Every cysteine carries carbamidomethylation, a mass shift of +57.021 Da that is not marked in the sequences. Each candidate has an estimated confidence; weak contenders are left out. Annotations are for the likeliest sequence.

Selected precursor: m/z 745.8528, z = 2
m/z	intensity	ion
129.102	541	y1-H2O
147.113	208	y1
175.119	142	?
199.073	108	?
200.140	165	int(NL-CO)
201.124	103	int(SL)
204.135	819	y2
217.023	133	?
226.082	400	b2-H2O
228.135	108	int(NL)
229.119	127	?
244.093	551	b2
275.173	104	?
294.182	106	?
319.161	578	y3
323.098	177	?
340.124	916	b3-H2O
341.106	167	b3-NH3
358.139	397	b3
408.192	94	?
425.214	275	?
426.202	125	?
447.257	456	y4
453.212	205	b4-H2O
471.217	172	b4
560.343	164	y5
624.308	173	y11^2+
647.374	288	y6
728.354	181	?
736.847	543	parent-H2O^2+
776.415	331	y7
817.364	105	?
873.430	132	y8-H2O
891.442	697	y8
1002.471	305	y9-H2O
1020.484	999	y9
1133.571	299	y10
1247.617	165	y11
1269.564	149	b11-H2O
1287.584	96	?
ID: ENNLEDESLKDGK
Estimated confidence: moderate, 70%
Alternatives: ENNLEDESIKDGK (very weak, 30%)
Leucine and isoleucine cannot be told apart here.
Precursor neutral mass: 1489.691 Da

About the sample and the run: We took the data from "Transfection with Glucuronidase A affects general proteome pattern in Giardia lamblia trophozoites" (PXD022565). The specimen is from Giardia duodenalis assemblage B. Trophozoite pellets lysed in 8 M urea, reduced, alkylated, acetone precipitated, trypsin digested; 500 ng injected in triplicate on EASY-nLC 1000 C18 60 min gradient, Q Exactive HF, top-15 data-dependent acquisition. Experimental condition: strain: WBC6; material: trophozoites; genotype: wild type (untransfected); medium: modified TYI-S-33. Enzymatic digestion was performed using trypsin. Spectra from Q Exactive HF, fragmentation method HCD.